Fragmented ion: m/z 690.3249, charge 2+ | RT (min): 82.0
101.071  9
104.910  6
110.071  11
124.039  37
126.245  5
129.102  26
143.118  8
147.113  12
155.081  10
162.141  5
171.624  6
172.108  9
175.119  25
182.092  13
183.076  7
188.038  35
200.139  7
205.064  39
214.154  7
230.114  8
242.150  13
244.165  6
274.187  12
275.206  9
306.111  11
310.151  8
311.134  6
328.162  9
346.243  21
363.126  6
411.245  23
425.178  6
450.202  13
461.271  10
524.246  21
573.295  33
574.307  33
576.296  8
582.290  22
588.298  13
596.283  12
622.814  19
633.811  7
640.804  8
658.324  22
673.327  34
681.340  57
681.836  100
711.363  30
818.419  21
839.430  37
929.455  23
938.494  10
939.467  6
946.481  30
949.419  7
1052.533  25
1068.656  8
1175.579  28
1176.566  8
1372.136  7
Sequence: GM[Oxidation]TQQELDDAKK
Est. probability: 99%
Lower-ranked matches: none
Formula: C55H94N16O23S
Calculated monoisotopic mass: 1378.6398 Da
Error: -3.3 ppm
Matched intensity: 26%
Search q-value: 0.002
Protein match: Non-peptidase homolog YmxG (ymxG, O25371)
Position in protein: 348-359
Taxon: Helicobacter pylori
Neutral mass: 1378.635 Da
Annotated peaks:
101.071  9 immonium Q
104.910  6 unassigned
110.071  11 unassigned
124.039  37 unassigned
126.245  5 unassigned
129.102  26 y1-H2O+
143.118  8 unassigned
147.113  12 y1+
155.081  10 unassigned
162.141  5 unassigned
171.624  6 unassigned
172.108  9 unassigned
175.119  25 unassigned
182.092  13 unassigned
183.076  7 unassigned
188.038  35 unassigned
200.139  7 unassigned
205.064  39 b2+
214.154  7 unassigned
230.114  8 unassigned
242.150  13 unassigned
244.165  6 unassigned
274.187  12 unassigned
275.206  9 y2+
306.111  11 b3+
310.151  8 unassigned
311.134  6 unassigned
328.162  9 unassigned
346.243  21 y3+
363.126  6 unassigned
411.245  23 unassigned
425.178  6 unassigned
450.202  13 unassigned
461.271  10 y4+
524.246  21 unassigned
573.295  33 unassigned
574.307  33 unassigned
576.296  8 y5+
582.290  22 unassigned
588.298  13 y10++
596.283  12 unassigned
622.814  19 unassigned
633.811  7 unassigned
640.804  8 unassigned
658.324  22 precursor-CH4SO++
673.327  34 unassigned
681.340  57 unassigned
681.836  100 unassigned
711.363  30 unassigned
818.419  21 y7+
839.430  37 unassigned
929.455  23 y8-NH3+
938.494  10 unassigned
939.467  6 unassigned
946.481  30 y8+
949.419  7 unassigned
1052.533  25 unassigned
1068.656  8 unassigned
1175.579  28 y10+
1176.566  8 unassigned
1372.136  7 unassigned

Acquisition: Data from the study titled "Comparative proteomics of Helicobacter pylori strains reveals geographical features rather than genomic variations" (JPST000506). Digestion: trypsin.